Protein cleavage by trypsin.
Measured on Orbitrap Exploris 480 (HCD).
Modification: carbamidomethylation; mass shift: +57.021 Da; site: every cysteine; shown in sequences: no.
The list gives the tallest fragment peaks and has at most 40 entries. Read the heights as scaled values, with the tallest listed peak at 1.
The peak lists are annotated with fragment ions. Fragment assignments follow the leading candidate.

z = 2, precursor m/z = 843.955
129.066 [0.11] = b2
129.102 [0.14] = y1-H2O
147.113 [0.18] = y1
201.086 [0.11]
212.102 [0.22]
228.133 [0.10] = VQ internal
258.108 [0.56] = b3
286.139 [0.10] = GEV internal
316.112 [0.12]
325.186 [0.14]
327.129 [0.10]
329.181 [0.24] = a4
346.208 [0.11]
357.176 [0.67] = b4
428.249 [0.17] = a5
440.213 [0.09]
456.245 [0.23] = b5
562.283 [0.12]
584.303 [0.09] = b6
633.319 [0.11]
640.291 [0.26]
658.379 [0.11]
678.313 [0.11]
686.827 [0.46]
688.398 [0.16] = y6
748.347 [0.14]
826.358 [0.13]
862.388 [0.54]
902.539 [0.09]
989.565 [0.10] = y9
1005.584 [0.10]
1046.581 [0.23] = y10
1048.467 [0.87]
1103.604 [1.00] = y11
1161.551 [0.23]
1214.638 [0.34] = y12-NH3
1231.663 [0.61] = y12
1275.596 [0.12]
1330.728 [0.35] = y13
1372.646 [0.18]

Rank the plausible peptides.
AGEVVQGGSTLTQQLAK
Match confidence: strong, 95%
Looks chimeric with: AEDPNLWNDASEAQK, 2+, precursor 844.38. Ions: b2 201.086, b3 316.112, y3 346.208, y5 562.283, y6 633.319, b6 640.291, y7 748.347, y8 862.388, y9 1048.467, y10 1161.551, y11 1275.596, y12 1372.646